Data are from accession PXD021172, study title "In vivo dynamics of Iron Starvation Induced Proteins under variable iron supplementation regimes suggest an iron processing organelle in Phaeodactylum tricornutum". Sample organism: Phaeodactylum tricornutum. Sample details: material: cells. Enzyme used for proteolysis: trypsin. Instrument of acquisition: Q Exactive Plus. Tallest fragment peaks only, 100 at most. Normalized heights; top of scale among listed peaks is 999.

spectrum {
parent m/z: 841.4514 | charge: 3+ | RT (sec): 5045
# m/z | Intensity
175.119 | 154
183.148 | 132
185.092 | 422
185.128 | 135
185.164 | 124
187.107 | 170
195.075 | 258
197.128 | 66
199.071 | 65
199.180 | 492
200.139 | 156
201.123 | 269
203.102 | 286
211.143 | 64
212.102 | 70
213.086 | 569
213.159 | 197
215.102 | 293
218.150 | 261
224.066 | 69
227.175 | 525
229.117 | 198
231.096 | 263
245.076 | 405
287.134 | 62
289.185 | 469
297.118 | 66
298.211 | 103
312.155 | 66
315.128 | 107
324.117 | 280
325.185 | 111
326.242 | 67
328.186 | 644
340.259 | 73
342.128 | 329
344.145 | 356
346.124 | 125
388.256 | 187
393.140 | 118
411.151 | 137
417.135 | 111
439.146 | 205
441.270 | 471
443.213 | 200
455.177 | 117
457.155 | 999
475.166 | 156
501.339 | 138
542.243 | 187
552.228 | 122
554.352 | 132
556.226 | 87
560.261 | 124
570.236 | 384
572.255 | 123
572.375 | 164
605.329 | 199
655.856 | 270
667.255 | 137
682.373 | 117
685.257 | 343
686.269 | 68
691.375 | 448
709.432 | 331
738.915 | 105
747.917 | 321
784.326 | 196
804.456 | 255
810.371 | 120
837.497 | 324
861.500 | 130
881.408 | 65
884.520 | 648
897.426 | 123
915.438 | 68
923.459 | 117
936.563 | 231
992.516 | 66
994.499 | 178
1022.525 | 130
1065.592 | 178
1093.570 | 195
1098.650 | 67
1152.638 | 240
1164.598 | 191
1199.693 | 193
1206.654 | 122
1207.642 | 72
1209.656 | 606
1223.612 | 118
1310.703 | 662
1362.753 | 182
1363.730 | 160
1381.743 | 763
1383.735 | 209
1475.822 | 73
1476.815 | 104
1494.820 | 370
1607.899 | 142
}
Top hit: ETEDLDVIIIATGSEVQHALVAAK
Chance of being right: 99%
Chemical formula: C110H184N28O39
Precursor mass error: +1.9 ppm
Intensity explained: 71%
Cleavages seen: 17 of 23
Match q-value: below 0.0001
Matched peaks: 185.13 internal-IA; 185.16 internal-VI-28; 187.11 internal-DV-28; 199.18 internal-II-28; 200.14 y2-18; 201.12 y2-17; 203.10 a2; 213.09 b2-18; 213.16 internal-VI; 215.10 internal-DV; 218.15 y2; 227.18 internal-II; 229.12 internal-DL; 231.10 b2; 245.08 internal-ED; 289.19 y3; 298.21 internal-IIA; 326.24 internal-VII; 328.19 internal-LDV; 340.26 internal-III; 342.13 b3-18; 344.15 internal-DLD; 346.12 internal-TED; 388.26 y4; 441.27 internal-LDVI; 443.21 internal-DLDV; 457.16 b4-18; 475.17 b4; 501.34 y5; 570.24 b5-18; 572.38 y6; 605.33 y12^2; 655.86 y13^2; 682.37 y14-18^2; 685.26 b6-18; 691.38 y14^2; 709.43 y7; 738.92 y15-18^2; 747.92 y15^2; 784.33 b7-18; 804.46 y16^2; 837.50 y8; 897.43 b8-18; 915.44 b8; 936.56 y9; 1065.59 y10; 1152.64 y11; 1209.66 y12; 1310.70 y13; 1363.73 y14-18; 1381.74 y14; 1476.82 y15-18; 1494.82 y15; 1607.90 y16